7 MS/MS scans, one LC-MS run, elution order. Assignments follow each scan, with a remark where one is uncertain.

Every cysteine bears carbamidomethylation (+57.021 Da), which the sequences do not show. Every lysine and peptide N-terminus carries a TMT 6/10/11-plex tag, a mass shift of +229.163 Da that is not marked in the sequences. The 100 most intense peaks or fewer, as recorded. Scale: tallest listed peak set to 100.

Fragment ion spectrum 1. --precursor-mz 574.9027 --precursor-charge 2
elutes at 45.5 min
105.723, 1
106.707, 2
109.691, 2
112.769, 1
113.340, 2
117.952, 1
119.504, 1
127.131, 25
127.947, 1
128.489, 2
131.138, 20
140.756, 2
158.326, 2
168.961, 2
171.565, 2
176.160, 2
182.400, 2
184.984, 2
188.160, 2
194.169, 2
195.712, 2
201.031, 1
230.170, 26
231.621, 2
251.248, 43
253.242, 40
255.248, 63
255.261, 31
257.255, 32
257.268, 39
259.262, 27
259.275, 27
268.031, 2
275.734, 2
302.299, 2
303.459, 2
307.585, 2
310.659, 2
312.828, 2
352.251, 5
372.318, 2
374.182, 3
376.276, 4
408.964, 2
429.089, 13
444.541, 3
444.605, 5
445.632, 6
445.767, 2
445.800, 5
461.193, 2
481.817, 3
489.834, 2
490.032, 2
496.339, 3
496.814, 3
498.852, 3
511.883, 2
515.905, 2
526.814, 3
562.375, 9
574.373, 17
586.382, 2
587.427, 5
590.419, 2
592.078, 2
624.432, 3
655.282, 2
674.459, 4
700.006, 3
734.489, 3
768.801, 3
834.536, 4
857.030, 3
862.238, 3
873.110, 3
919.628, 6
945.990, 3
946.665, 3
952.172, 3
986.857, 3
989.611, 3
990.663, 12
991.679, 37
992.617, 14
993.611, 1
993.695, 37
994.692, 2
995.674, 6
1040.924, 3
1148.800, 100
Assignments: no ion series assigned
Candidate: unknown

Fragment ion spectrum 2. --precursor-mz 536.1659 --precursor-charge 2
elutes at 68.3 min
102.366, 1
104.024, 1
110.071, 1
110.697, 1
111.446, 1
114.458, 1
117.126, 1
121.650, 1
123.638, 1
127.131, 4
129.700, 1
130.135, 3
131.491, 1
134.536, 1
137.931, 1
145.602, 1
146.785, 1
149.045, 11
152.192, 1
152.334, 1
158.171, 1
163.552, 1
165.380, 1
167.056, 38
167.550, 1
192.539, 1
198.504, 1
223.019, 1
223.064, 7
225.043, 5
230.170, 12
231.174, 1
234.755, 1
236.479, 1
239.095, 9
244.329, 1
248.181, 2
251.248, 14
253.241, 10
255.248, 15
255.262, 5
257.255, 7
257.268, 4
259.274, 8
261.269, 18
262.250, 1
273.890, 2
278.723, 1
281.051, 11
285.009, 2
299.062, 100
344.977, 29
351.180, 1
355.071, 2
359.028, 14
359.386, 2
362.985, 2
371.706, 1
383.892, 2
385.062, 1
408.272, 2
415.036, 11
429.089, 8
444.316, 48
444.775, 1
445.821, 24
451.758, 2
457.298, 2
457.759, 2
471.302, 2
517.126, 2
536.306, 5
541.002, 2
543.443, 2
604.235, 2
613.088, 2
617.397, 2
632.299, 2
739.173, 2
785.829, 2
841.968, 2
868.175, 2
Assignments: no ion series assigned
Candidate: unidentified

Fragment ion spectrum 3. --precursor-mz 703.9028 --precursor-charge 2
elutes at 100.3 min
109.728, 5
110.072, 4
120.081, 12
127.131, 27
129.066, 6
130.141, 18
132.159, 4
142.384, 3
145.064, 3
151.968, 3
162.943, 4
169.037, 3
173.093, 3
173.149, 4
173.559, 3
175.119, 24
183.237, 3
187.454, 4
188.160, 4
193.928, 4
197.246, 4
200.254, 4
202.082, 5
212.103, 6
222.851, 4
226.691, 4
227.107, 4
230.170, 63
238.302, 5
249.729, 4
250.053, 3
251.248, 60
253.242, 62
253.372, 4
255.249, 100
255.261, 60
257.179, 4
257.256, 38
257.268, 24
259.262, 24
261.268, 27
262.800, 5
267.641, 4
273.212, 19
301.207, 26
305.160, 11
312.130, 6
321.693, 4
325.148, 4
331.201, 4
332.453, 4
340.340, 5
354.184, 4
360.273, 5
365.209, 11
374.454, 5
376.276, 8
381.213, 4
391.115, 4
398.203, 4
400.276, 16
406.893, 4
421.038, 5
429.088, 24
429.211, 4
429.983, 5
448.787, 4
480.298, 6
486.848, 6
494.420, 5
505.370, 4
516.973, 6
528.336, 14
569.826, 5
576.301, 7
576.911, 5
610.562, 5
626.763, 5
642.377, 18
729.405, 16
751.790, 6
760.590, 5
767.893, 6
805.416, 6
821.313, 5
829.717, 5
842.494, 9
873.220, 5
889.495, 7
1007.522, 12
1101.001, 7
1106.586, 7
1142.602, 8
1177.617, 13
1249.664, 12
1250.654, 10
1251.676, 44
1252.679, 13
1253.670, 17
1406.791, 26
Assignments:
* 120.081 = Imm-F
* 127.131 = reporter ion
* 130.141 = reporter ion
* 175.119 = y1
* 230.170 = intact tag
* 273.212 = a1
* 301.207 = b1
* 305.160 = y2-NH3
* 400.276 = b2
* 528.336 = b3
* 642.377 = b4
* 729.405 = b5
* 842.494 = b6
* 1007.522 = y9
* 1106.586 = y10
* 1406.791 = parent
Candidate: AVQNSIATAFR
Posterior probability: 85%
Cleavages seen: 7 of 10 | Residues whose order the peaks leave open: A7-F10

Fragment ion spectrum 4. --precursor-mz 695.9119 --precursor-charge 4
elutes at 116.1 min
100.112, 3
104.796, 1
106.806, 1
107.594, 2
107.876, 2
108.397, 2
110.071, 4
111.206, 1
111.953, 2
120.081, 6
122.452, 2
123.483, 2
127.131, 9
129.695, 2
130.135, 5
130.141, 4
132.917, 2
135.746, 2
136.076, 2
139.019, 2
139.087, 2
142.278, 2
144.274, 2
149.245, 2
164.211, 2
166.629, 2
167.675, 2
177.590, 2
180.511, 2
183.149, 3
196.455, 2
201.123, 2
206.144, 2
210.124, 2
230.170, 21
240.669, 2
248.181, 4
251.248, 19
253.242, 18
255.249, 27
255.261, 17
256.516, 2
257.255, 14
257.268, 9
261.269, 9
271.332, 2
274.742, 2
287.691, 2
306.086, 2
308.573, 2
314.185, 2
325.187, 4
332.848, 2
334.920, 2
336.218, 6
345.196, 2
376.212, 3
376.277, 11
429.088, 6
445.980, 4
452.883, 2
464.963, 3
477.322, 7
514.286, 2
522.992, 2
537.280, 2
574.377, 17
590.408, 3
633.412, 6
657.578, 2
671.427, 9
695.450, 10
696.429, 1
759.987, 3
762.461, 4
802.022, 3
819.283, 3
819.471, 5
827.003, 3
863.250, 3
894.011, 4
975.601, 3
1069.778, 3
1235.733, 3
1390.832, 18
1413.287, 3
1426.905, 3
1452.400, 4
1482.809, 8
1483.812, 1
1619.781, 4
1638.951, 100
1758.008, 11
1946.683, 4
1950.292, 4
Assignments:
* 120.081 = Imm-F
* 127.131 = reporter ion
* 130.135 = reporter ion
* 130.141 = reporter ion
* 136.076 = Imm-Y
* 230.170 = intact tag
* 287.691 = y3²⁺
* 325.187 = internal PLN
* 336.218 = y4²⁺
* 376.277 = y1
* 464.963 = b6³⁺
* 477.322 = y2
* 574.377 = y3
* 671.427 = y4
* 762.461 = b7²⁺
* 1638.951 = b8
Candidate: KKEGYVMDFPLNPPTK
Posterior probability: 90%
Cleavages seen: 7 of 15 | Residues whose order the peaks leave open: K1-V6, F9-N12

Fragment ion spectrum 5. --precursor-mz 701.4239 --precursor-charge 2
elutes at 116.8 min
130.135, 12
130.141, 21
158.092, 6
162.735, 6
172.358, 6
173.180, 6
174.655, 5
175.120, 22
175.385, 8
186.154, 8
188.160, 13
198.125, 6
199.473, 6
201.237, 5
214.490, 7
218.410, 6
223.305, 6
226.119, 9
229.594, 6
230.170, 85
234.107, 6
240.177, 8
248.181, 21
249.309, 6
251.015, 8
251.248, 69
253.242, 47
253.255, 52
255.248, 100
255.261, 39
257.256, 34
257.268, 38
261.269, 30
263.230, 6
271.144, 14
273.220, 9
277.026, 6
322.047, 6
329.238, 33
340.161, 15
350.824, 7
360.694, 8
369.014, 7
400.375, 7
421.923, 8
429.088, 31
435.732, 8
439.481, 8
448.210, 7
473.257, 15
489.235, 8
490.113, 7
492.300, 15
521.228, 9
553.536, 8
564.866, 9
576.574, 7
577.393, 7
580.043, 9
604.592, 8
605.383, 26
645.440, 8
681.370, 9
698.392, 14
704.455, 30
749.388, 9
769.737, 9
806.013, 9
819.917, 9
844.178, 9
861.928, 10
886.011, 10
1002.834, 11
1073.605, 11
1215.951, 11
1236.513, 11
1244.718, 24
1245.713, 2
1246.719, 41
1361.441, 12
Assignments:
* 130.135 = reporter ion
* 130.141 = reporter ion
* 158.092 = y1-NH3
* 175.120 = y1
* 230.170 = intact tag
* 329.238 = b1
* 492.300 = b2
* 577.393 = a3
* 605.383 = b3
* 681.370 = y6-NH3
* 698.392 = y6
* 704.455 = b4
* 1073.605 = y9
Candidate: VYLVPQNLAR
Posterior probability: 60%

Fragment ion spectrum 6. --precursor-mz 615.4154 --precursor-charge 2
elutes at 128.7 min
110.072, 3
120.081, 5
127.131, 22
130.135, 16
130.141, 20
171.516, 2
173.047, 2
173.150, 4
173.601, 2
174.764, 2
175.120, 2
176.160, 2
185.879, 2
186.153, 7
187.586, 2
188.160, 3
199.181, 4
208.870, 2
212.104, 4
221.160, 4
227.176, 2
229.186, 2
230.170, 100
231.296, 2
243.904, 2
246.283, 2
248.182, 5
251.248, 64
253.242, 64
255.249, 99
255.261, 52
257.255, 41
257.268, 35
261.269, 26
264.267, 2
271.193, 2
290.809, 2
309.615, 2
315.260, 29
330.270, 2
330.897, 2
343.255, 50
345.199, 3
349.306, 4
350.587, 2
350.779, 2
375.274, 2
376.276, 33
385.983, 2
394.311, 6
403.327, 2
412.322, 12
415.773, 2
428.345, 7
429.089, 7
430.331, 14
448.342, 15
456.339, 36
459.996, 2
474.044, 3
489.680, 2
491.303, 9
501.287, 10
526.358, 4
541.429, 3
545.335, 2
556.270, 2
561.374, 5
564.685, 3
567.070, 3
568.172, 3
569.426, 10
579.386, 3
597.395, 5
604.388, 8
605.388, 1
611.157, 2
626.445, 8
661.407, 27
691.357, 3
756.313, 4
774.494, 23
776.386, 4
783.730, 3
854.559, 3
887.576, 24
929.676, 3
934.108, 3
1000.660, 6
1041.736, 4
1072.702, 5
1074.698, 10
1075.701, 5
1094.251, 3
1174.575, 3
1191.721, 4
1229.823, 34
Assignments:
* 127.131 = reporter ion
* 130.135 = reporter ion
* 130.141 = reporter ion
* 230.170 = intact tag
* 315.260 = a1
* 343.255 = b1
* 376.276 = y1
* 428.345 = a2
* 456.339 = b2
* 491.303 = y2
* 541.429 = a3
* 569.426 = b3
* 604.388 = y3
* 605.388 = y3 13C
* 626.445 = b4
* 661.407 = y4
* 774.494 = y5
* 854.559 = b6
* 887.576 = y6
* 1229.823 = parent
Candidate: IIIGLDK
Posterior probability: 85%
Cleavages seen: 6 of 6 | Protein: Nuclear cap-binding protein subunit 2 (A0A3Q2CXK0) | Protein's organism: Cyprinodon variegatus | Residues whose order the peaks leave open: none

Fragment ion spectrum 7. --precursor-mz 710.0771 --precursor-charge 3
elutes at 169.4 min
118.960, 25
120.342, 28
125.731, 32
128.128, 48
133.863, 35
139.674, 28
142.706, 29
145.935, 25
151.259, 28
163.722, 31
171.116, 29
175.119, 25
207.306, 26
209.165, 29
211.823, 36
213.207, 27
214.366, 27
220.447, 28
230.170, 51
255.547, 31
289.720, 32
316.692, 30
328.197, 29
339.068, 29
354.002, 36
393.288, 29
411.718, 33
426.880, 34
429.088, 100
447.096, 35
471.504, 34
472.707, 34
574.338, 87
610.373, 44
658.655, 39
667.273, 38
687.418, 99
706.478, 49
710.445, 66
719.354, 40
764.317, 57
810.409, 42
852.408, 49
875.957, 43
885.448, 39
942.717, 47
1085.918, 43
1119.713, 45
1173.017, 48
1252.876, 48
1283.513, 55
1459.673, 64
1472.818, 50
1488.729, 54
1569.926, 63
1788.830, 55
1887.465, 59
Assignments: no ion series assigned
Candidate: not identified

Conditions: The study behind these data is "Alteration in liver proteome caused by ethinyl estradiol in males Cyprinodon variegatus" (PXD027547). The sample derives from Cyprinodon variegatus. Experimental condition: run type: fraction series; material: liver; sex: male; TMT mix: 5 ethinyl estradiol 100 ng/L pools and 5 solvent control (DMSO) pools; time: 7 days exposure. Peptides were generated by digestion with trypsin. Mass spectrometer: LTQ Orbitrap Elite.